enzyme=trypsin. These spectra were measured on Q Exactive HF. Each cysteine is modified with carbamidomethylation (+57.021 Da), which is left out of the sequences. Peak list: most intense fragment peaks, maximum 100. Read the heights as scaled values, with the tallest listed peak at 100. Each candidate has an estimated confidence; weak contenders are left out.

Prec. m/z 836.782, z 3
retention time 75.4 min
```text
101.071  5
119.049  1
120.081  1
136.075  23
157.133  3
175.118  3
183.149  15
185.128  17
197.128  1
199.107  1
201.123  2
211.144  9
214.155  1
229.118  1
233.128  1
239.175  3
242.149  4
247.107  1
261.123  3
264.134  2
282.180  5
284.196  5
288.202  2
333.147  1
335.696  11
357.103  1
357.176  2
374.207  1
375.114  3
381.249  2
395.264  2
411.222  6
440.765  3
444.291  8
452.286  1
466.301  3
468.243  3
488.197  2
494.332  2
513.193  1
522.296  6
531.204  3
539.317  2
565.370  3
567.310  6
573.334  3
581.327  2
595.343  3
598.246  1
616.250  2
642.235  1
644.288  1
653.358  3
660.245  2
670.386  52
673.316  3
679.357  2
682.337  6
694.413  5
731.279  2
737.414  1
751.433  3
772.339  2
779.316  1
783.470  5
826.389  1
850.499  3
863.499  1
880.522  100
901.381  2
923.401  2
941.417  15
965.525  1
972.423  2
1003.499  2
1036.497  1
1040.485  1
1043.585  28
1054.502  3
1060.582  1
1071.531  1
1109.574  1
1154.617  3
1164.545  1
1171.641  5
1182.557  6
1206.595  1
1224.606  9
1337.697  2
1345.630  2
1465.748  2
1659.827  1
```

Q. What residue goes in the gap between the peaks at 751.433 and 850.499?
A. The step is 99.066; valine (V) has residue mass 99.068 and matches it.

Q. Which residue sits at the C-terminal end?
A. R = arginine.

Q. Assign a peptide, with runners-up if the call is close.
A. IAVPLAEGVDGSDLQYPIPEGVLR
Estimated probability: 99%

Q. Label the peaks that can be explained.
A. imm(Q) = 101.07, imm(Y) = 136.08, a(2)+ = 157.13, y(1)+ = 175.12, int(PL-CO) = 183.15, b(2)+ = 185.13, int(VP) = 197.13, int(DL-CO) = 201.12, int(PL) = 211.14, int(LQ-CO) = 214.16, int(DL) = 229.12, int(YP-CO) = 233.13, int(LQ) = 242.15, int(YP) = 261.12, int(PLA) = 282.18, b(3)+ = 284.20, y(2)+ = 288.20, y(6)++ = 335.70, int(DLQ) = 357.18, int(YPI) = 374.21, int(DGSD) = 375.11, b(4)+ = 381.25, int(PLAE) = 411.22, y(8)++ = 440.77, y(4)+ = 444.29, int(PLAEG) = 468.24, b(5)+ = 494.33, y(9)++ = 522.30, b(6)+ = 565.37, int(PLAEGV) = 567.31, y(5)+ = 573.33, y(6)-NH3+ = 653.36, y(6)+ = 670.39, b(7)+ = 694.41, b(8)+ = 751.43, y(7)+ = 783.47, b(9)+ = 850.50, y(8)-NH3+ = 863.50, y(8)+ = 880.52, b(10)+ = 965.53, y(9)+ = 1043.59, b(12)+ = 1109.57, y(10)-NH3+ = 1154.62, y(10)+ = 1171.64, b(13)-H2O+ = 1206.60, b(13)+ = 1224.61, b(14)+ = 1337.70, b(15)+ = 1465.75

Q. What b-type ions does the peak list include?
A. b2, b3, b4, b5, b6, b7, b8, b9, b10, b12, b13, b14 and b15.

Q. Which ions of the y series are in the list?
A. y1, y2, y4, y5, y6, y7, y8, y9 and y10.